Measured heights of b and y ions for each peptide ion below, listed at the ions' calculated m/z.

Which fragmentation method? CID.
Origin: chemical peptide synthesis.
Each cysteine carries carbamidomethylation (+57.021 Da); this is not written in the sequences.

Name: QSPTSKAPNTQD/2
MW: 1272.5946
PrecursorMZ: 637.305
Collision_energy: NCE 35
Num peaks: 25
216.098 9 b(2)
262.103 6 y(2)
313.151 1 b(3)
363.151 7 y(3)
399.211 1 b(8)++
414.198 8 b(4)
456.233 1 b(9)++
477.194 2 y(4)
481.233 1 y(9)++
501.230 3 b(5)
506.757 4 b(10)++
529.759 100 y(10)++
570.786 19 b(11)++
573.275 5 y(11)++
574.247 69 y(5)
645.284 26 y(6)
700.362 9 b(7)
773.379 16 y(7)
797.415 1 b(8)
860.411 16 y(8)
911.458 3 b(9)
961.458 2 y(9)
1012.506 6 b(10)
1058.511 55 y(10)
1145.543 1 y(11)

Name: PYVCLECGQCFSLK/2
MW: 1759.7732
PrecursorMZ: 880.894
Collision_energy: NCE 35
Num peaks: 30
260.197 5 y(2)
261.123 14 b(2)
347.229 14 y(3)
360.192 19 b(3)
420.208 5 y(7)++
494.297 17 y(4)
500.223 3 y(8)++
520.222 19 b(4)
621.286 7 y(10)++
633.307 24 b(5)
654.328 43 y(5)
701.302 17 y(11)++
750.836 24 y(12)++
762.349 40 b(6)
782.387 13 y(6)
832.367 13 y(13)++
839.408 79 y(7)
922.380 23 b(7)
979.401 7 b(8)
999.439 84 y(8)
1107.460 17 b(9)
1128.481 100 y(9)
1241.565 51 y(10)
1267.490 13 b(10)
1401.596 88 y(11)
1414.559 19 b(11)
1500.664 46 y(12)
1501.591 24 b(12)
1614.675 20 b(13)
1663.728 1 y(13)

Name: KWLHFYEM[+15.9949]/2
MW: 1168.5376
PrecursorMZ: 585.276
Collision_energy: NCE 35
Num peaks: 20
166.053 6 y(1)
283.166 7 b(4)++
295.096 23 y(2)
315.182 7 b(2)
356.700 1 b(5)++
371.647 1 y(5)++
428.189 42 y(6)++
428.266 42 b(3)
438.232 8 b(6)++
458.159 61 y(3)
502.753 67 b(7)++
521.229 5 y(7)++
565.325 99 b(4)
605.228 61 y(4)
712.393 81 b(5)
742.286 100 y(5)
855.371 33 y(6)
875.456 60 b(6)
1004.499 88 b(7)
1041.450 47 y(7)

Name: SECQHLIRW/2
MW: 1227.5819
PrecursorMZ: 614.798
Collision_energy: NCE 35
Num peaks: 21
205.097 2 y(1)
217.082 4 b(2)
294.187 1 y(4)++
361.198 43 y(2)
377.113 5 b(3)
378.161 1 b(6)++
426.746 1 y(6)++
474.282 33 y(3)
505.171 4 b(4)
506.761 45 y(7)++
512.753 100 b(8)++
571.282 4 y(8)++
587.366 37 y(4)
642.230 13 b(5)
724.425 33 y(5)
755.314 27 b(6)
852.484 14 y(6)
868.398 31 b(7)
1012.515 9 y(7)
1024.499 2 b(8)
1141.557 1 y(8)

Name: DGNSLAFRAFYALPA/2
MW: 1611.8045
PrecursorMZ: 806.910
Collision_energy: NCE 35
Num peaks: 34
287.099 1 b(3)
300.192 5 y(3)
371.229 1 y(4)
374.131 1 b(4)
431.214 1 b(8)++
466.733 1 b(9)++
487.215 1 b(5)
528.287 1 y(9)++
534.292 4 y(5)
540.267 1 b(10)++
558.252 1 b(6)
620.348 1 y(11)++
621.799 5 b(11)++
657.317 69 b(12)++
663.864 1 y(12)++
681.361 2 y(6)
705.320 25 b(7)
713.859 100 b(13)++
749.396 1 y(14)++
752.398 1 y(7)
762.386 17 b(14)++
861.421 3 b(8)
908.499 2 y(8)
932.458 3 b(9)
1055.567 2 y(9)
1079.527 13 b(10)
1126.604 2 y(10)
1239.688 1 y(11)
1242.590 7 b(11)
1313.627 14 b(12)
1326.720 1 y(12)
1426.711 90 b(13)
1497.785 1 y(14)
1523.764 1 b(14)

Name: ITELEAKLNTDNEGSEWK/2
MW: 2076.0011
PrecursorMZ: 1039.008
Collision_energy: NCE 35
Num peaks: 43
333.192 10 y(2)
344.182 3 b(3)
457.266 3 b(4)
462.235 1 y(3)
533.228 5 y(9)++
549.267 7 y(4)
586.308 7 b(5)
590.249 1 y(10)++
606.288 16 y(5)
646.791 1 y(11)++
657.345 14 b(6)
671.846 2 b(12)++
710.839 5 y(12)++
735.331 12 y(6)
736.367 2 b(13)++
746.357 10 y(13)++
785.440 14 b(7)
808.394 1 b(15)++
810.879 7 y(14)++
849.374 48 y(7)
867.421 12 y(15)++
872.915 6 b(16)++
898.524 40 b(8)
931.942 22 y(16)++
964.401 26 y(8)
965.955 28 b(17)++
982.466 15 y(17)++
1012.567 30 b(9)
1065.448 38 y(9)
1113.615 9 b(10)
1179.491 79 y(10)
1228.642 42 b(11)
1292.575 100 y(11)
1342.685 7 b(12)
1420.670 37 y(12)
1471.728 15 b(13)
1491.707 44 y(13)
1528.749 3 b(14)
1615.781 8 b(15)
1620.750 12 y(14)
1744.824 21 b(16)
1862.877 2 y(16)
1930.903 3 b(17)

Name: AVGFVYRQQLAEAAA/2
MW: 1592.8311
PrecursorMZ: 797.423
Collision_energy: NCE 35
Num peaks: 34
232.129 1 y(3)
361.172 2 y(4)
375.203 1 b(4)
397.221 1 b(7)++
432.209 2 y(5)
461.251 1 b(8)++
474.271 1 b(5)
479.259 1 y(9)++
525.280 1 b(9)++
545.293 2 y(6)
560.791 1 y(10)++
581.822 4 b(10)++
610.325 1 y(11)++
617.341 7 b(11)++
637.334 2 b(6)
673.352 5 y(7)
681.862 40 b(12)++
683.859 1 y(12)++
712.370 2 y(13)++
717.380 95 b(13)++
752.899 100 b(14)++
761.904 3 y(14)++
793.436 1 b(7)
921.494 2 b(8)
957.511 2 y(9)
1049.553 6 b(9)
1120.575 3 y(10)
1162.637 10 b(10)
1219.643 1 y(11)
1233.674 10 b(11)
1362.716 4 b(12)
1366.711 1 y(12)
1423.733 1 y(13)
1433.754 1 b(13)

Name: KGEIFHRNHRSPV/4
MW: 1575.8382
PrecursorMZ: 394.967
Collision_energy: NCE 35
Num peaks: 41
118.086 1 y(1)
158.087 1 b(3)++
186.124 1 b(2)
199.115 1 y(5)+++
214.629 1 b(4)++
215.139 3 y(2)
237.130 1 y(6)+++
238.131 1 b(6)+++
288.163 1 b(5)++
289.163 1 y(7)+++
290.164 1 b(7)+++
298.169 4 y(5)++
302.171 2 y(3)
315.166 1 b(3)
328.179 1 b(8)+++
334.850 7 y(8)+++
373.865 1 b(9)+++
383.872 3 y(9)+++
421.567 12 y(10)+++
428.250 3 b(4)
433.241 6 y(7)++
434.743 1 b(7)++
454.909 2 b(11)+++
458.272 4 y(4)
464.581 2 y(11)+++
483.588 100 y(12)+++
487.260 6 b(12)+++
491.764 1 b(8)++
501.771 38 y(8)++
560.294 1 b(9)++
575.305 7 y(9)++
575.319 7 b(5)
595.331 1 y(5)
631.847 6 y(10)++
638.344 1 b(10)++
681.861 1 b(11)++
696.368 1 y(11)++
709.374 1 y(6)
712.378 1 b(6)
865.475 1 y(7)
1119.581 1 b(9)

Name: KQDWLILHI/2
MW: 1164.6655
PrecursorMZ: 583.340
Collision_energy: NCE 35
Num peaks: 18
257.161 3 b(2)
269.161 27 y(2)
336.179 1 b(5)++
372.188 10 b(3)
382.245 23 y(3)
455.263 1 y(7)++
495.329 25 y(4)
517.793 100 b(8)++
519.293 3 y(8)++
558.267 2 b(4)
608.413 8 y(5)
671.351 8 b(5)
784.435 19 b(6)
794.492 15 y(6)
897.519 55 b(7)
909.519 17 y(7)
1034.578 5 b(8)
1037.578 24 y(8)

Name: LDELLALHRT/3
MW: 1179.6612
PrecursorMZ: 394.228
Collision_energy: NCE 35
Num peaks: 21
120.066 1 y(1)
207.116 2 y(3)++
229.118 24 b(2)
263.658 4 y(4)++
276.167 3 y(2)
299.177 7 y(5)++
355.719 14 y(6)++
358.161 5 b(3)
412.261 17 y(7)++
413.226 10 y(3)
453.258 2 b(8)++
471.245 3 b(4)
476.782 100 y(8)++
526.310 7 y(4)
534.296 84 y(9)++
584.329 2 b(5)
597.347 6 y(5)
655.366 4 b(6)
710.431 2 y(6)
768.450 1 b(7)
823.515 1 y(7)